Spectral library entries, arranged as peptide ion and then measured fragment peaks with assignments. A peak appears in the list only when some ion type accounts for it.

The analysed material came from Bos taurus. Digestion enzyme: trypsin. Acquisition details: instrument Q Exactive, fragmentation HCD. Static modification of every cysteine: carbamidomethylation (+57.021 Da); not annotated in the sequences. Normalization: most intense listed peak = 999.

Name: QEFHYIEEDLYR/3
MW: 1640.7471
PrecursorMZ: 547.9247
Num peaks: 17
175.119 855 y1
241.082 222 b2-NH3
338.183 513 y2
344.148 314 b5-H2O++
451.267 650 y3
524.226 547 b4-H2O
525.214 640 b4-NH3
542.243 297 b4
566.297 752 y4
687.291 271 b5-H2O
688.274 700 b5-NH3
695.339 891 y5
801.353 457 b6-NH3
806.364 249 y6-H2O
824.380 999 y6
937.467 431 y7
1100.529 267 y8
Posterior probability: 99%

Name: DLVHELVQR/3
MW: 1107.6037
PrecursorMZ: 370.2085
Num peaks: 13
175.118 114 y1
201.123 999 a2
229.119 82 b2
286.151 168 y2-NH3
303.178 316 y2
366.180 94 int VHE
391.219 760 y6++
402.244 239 y3
440.751 274 y7++
515.327 258 y4
626.366 60 y5-H2O
644.372 698 y5
781.436 103 y6
Posterior probability: 99%